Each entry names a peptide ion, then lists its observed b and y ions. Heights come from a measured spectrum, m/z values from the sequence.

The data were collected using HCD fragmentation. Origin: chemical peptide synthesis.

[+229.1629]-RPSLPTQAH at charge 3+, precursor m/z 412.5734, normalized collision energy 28
156.077 / 719 y1
193.639 / 10 b1^2
227.114 / 90 y2
277.140 / 40 y5^2
285.682 / 20 b3^2
342.224 / 40 b4^2
390.750 / 30 b5^2
441.274 / 130 b6^2
456.220 / 20 y4
505.303 / 999 b7^2
540.822 / 729 b8^2
553.273 / 50 y5
683.440 / 30 b4
881.541 / 50 b6
1009.599 / 20 b7

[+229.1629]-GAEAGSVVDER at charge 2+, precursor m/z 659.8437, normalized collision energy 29
175.119 / 120 y1
287.192 / 20 b1
304.162 / 999 y2
358.229 / 10 b2
419.188 / 10 y3
487.271 / 70 b3
558.308 / 40 b4
615.330 / 10 b5
702.362 / 40 b6
801.430 / 80 b7
832.416 / 60 y8
900.499 / 80 b8
961.458 / 30 y9
1015.526 / 959 b9
1032.496 / 10 y10
1144.568 / 80 b10

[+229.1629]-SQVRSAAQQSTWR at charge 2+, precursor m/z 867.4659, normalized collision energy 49
175.119 / 999 y1
317.202 / 500 b1
361.198 / 230 y2
429.753 / 30 b6^2
445.261 / 879 b2
462.246 / 90 y3
465.272 / 40 b7^2
529.301 / 130 b8^2
544.329 / 310 b3
549.278 / 70 y4
593.331 / 80 b9^2
636.847 / 20 b10^2
677.337 / 40 y5
700.430 / 70 b4
876.432 / 40 y7
929.537 / 130 b7
1034.501 / 60 y9
1057.595 / 50 b8

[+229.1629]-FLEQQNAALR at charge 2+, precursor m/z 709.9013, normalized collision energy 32
175.119 / 999 y1
377.239 / 833 b1
490.323 / 500 b2
619.365 / 666 b3
747.424 / 333 b4
800.437 / 500 y7
875.482 / 166 b5
929.480 / 333 y8
989.525 / 166 b6
1042.564 / 500 y9
1060.562 / 333 b7
1131.600 / 333 b8
1244.684 / 166 b9

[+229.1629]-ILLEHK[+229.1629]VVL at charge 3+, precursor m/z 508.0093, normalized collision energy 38
231.170 / 117 y2
343.254 / 117 b1
412.781 / 33 y5^2
418.266 / 999 b5^2
456.338 / 316 b2
569.422 / 316 b3
596.895 / 200 b6^2
646.429 / 33 b7^2
687.497 / 100 y4
698.465 / 932 b4
824.556 / 33 y5
835.524 / 17 b5

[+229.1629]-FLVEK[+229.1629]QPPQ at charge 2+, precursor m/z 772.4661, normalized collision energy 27
244.129 / 110 y2
341.182 / 999 y3
377.239 / 120 b1
490.323 / 110 b2
538.349 / 100 b5^2
589.391 / 150 b3
602.379 / 709 b6^2
650.905 / 290 b7^2
718.434 / 120 b4
826.498 / 60 y5
955.541 / 80 y6
1054.609 / 60 y7
1075.692 / 80 b5
1167.693 / 60 y8
1203.750 / 529 b6

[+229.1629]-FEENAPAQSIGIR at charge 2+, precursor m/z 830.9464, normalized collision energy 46
175.119 / 839 y1
288.203 / 80 y2
345.224 / 150 y3
377.239 / 539 b1
458.309 / 120 y4
506.281 / 629 b2
545.341 / 110 y5
635.324 / 609 b3
673.399 / 40 y6
744.436 / 40 y7
749.367 / 999 b4
820.404 / 579 b5
841.489 / 190 y8
912.526 / 80 y9
917.457 / 50 b6
988.494 / 100 b7
1026.569 / 70 y10
1116.552 / 30 b8
1155.612 / 40 y11
1203.584 / 10 b9
1284.654 / 30 y12

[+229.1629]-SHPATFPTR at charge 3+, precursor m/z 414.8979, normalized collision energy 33
175.119 / 150 y1
187.113 / 30 y3^2
227.634 / 90 b2^2
276.161 / 90 b3^2
311.679 / 120 b4^2
317.202 / 280 b1
362.203 / 40 b5^2
373.219 / 330 y3
395.216 / 80 y7^2
435.737 / 10 b6^2
454.261 / 999 b2
520.288 / 190 y4
621.336 / 599 y5
692.373 / 310 y6
789.425 / 80 y7

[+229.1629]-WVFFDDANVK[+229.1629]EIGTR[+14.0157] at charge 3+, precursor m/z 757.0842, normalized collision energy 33
189.135 / 360 y1
347.204 / 90 y3
416.250 / 430 b1
460.288 / 260 y4
473.798 / 50 y6^2
515.318 / 330 b2
523.332 / 60 y7^2
580.353 / 70 y8^2
589.330 / 100 y5
615.872 / 999 y9^2
662.386 / 150 b3
673.385 / 440 y10^2
804.433 / 110 y12^2
809.455 / 60 b4
840.961 / 50 b10^2
877.967 / 190 y13^2
905.482 / 120 b11^2
924.482 / 220 b5
927.502 / 190 y14^2
946.588 / 40 y6
1039.509 / 350 b6
1224.589 / 50 b8

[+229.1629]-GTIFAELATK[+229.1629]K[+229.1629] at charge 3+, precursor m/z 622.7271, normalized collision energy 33
287.192 / 120 b1
367.270 / 110 y2^2
376.276 / 519 y1
388.239 / 220 b2
417.794 / 340 y3^2
453.313 / 400 y4^2
501.323 / 400 b3
509.855 / 999 y5^2
574.376 / 250 y6^2
609.895 / 280 y7^2
648.392 / 350 b4
683.429 / 629 y8^2
719.429 / 260 b5
733.534 / 110 y2
739.971 / 280 y9^2
745.953 / 360 b10^2
790.495 / 150 y10^2
834.581 / 250 y3
848.472 / 609 b6
905.618 / 290 y4
961.556 / 200 b7
1032.593 / 130 b8

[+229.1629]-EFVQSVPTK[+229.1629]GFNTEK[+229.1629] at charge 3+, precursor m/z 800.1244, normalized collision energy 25
359.213 / 150 b1
376.276 / 120 y1
506.281 / 130 b2
605.350 / 160 b3
606.366 / 90 y3
641.382 / 60 y7^2
720.409 / 80 y4
733.408 / 100 b4
737.937 / 200 b9^2
740.432 / 999 y9^2
766.448 / 60 b10^2
789.966 / 110 y10^2
820.440 / 160 b5
833.482 / 190 y11^2
839.982 / 130 b11^2
897.004 / 70 b12^2
897.512 / 320 y12^2
919.509 / 340 b6
924.499 / 120 y6
947.046 / 160 y13^2
947.527 / 160 b13^2
1012.049 / 130 b14^2
1020.580 / 230 y14^2
1479.857 / 100 y9

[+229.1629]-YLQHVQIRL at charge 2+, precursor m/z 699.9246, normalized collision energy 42
132.102 / 30 y1
288.203 / 120 y2
386.221 / 589 b4^2
393.234 / 470 b1
401.287 / 50 y3
435.755 / 200 b5^2
499.785 / 200 b6^2
506.318 / 300 b2
529.346 / 80 y4
556.327 / 40 b7^2
628.414 / 110 y5
634.376 / 999 b3
765.473 / 140 y6
771.435 / 320 b4
870.503 / 80 b5
893.532 / 180 y7
998.562 / 40 b6
1006.616 / 110 y8

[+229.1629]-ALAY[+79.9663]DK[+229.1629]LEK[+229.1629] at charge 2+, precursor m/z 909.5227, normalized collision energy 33
301.207 / 609 b1
376.276 / 809 y1
414.291 / 569 b2
485.328 / 300 b3
488.334 / 470 y4^2
505.318 / 290 y2
545.847 / 40 y5^2
600.825 / 40 b6^2
618.402 / 190 y3
657.367 / 60 b7^2
667.362 / 70 y6^2
702.881 / 100 y7^2
721.888 / 330 b8^2
728.358 / 110 b4
759.423 / 340 y8^2
843.385 / 999 b5
975.660 / 819 y4
1090.687 / 70 y5
1200.643 / 50 b6
1313.727 / 80 b7
1333.717 / 70 y6
1404.754 / 90 y7
1442.770 / 140 b8
1517.838 / 80 y8